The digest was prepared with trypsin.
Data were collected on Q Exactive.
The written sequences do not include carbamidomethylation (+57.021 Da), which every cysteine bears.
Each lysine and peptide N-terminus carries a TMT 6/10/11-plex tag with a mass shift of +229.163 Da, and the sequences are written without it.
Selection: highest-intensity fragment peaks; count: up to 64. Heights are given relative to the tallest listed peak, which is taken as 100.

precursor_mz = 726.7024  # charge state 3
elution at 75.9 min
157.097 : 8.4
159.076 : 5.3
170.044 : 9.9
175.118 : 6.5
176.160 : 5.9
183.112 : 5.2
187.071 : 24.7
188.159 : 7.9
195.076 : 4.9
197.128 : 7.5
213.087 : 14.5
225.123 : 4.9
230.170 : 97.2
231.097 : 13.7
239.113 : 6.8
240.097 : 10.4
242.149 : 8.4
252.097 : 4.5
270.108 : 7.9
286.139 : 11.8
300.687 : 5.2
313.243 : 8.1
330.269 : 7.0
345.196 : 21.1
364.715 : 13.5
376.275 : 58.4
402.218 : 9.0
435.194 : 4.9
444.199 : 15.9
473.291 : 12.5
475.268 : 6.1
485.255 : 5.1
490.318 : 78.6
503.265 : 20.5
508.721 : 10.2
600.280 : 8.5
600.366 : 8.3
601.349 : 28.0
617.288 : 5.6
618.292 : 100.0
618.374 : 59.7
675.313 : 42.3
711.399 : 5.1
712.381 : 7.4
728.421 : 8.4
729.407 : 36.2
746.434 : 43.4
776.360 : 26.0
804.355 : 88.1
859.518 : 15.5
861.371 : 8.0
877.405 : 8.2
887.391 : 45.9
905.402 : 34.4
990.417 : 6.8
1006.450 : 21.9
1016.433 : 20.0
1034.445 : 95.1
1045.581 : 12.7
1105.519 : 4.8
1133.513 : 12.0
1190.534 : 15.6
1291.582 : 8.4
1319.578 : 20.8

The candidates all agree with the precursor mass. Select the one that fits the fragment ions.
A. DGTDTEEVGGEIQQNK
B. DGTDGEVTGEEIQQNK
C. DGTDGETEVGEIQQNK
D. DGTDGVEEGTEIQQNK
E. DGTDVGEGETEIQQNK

Select C (DGTDGETEVGEIQQNK).

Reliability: 99%
Peak identities:
376.275 y1
490.318 y2
618.374 y3
746.434 y4
859.518 y5
1045.581 y7
345.196 b1
402.218 b2
503.265 b3
618.292 b4
675.313 b5
804.355 b6
905.402 b7
1034.445 b8
1133.513 b9
1190.534 b10
1319.578 b11
473.291 y2-NH3
600.366 y3-H2O
601.349 y3-NH3
728.421 y4-H2O
729.407 y4-NH3
485.255 b3-H2O
600.280 b4-H2O
887.391 b7-H2O
1016.433 b8-H2O
475.268 a3
776.360 a6
877.405 a7
1006.450 a8
1105.519 a9
1291.582 a11
157.097 int. VG
159.076 int. GT
187.071 int. GE
213.087 int. ET-H2O
231.097 int. ET
242.149 int. IQ
286.139 int. EVG
230.170 cleaved tag